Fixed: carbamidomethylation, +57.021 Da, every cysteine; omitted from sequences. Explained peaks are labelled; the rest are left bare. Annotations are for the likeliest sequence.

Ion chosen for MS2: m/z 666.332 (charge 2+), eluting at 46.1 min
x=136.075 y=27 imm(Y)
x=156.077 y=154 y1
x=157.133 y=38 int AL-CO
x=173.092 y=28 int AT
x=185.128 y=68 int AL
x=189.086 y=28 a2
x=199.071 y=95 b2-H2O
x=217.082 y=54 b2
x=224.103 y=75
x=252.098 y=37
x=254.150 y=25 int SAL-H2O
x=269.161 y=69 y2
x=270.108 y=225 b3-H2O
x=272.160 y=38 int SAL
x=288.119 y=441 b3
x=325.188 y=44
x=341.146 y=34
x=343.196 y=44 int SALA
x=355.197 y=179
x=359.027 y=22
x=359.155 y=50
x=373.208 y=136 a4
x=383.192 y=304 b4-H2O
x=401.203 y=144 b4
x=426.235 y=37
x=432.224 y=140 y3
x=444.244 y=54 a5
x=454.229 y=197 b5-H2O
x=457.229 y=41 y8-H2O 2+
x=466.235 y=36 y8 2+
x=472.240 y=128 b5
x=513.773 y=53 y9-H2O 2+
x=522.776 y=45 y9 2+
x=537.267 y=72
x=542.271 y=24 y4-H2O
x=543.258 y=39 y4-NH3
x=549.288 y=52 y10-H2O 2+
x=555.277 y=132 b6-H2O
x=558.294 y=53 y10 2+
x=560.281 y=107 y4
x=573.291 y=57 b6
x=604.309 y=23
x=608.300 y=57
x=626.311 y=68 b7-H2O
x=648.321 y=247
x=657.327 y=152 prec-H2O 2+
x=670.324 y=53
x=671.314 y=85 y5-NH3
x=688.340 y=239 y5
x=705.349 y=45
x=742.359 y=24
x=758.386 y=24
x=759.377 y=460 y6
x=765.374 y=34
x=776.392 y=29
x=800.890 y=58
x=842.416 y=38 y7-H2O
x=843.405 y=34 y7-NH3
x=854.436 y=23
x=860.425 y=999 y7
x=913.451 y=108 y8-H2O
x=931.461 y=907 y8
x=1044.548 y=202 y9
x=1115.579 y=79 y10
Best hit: ESALATAQQYLH
Assignment confidence: 0.99
Molecular formula: C58H90N16O20; Matched intensity: 85%; Bond coverage: 10 of 11; Protein: Advillin (AVIL, O75366); Observed mass: 1330.649 Da

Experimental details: Sample organism: Homo sapiens. Fragmentation technique: HCD.